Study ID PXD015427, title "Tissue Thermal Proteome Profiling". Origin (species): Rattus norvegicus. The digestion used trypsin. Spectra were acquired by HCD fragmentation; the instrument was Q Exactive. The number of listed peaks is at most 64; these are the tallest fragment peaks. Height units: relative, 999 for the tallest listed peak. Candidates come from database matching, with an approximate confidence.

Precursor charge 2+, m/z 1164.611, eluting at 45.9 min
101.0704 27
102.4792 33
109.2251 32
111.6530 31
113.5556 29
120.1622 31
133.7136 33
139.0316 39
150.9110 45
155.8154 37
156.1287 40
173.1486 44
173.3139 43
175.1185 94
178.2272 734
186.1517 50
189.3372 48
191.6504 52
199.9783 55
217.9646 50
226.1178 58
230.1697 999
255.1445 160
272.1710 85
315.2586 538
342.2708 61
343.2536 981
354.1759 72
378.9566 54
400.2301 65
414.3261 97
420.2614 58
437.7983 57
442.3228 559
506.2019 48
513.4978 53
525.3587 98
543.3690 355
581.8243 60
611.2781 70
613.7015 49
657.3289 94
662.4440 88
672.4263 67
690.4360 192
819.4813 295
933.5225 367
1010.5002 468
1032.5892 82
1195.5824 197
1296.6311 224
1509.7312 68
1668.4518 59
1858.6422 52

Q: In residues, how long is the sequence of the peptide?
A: Its length is 19 residues.

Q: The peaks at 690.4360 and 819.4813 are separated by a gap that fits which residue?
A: The observed gap, 129.0453, agrees with the residue mass of glutamate (E), 129.0426.

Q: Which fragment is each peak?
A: y(1) = 175.1185, y(2) = 272.1710, y(3) = 400.2301, y(6) = 657.3289, y(9) = 1010.5002, y(11) = 1195.5824, y(12) = 1296.6311, y(14) = 1509.7312, b(1) = 343.2536, b(2) = 442.3228, b(3) = 543.3690, b(4) = 690.4360, b(5) = 819.4813, b(6) = 933.5225, b(7) = 1032.5892, y(2)-NH3 = 255.1445, b(3)-H2O = 525.3587, b(4)-H2O = 672.4263, a(1) = 315.2586, a(2) = 414.3261, a(4) = 662.4440, internal QP = 226.1178, internal QPQ = 354.1759, internal PQQGAE = 611.2781, immonium Q = 101.0704, whole tag = 230.1697

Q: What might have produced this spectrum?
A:
1) (tmt)-LVTFENVTGQPQQGAEQPR (very strong, 99%)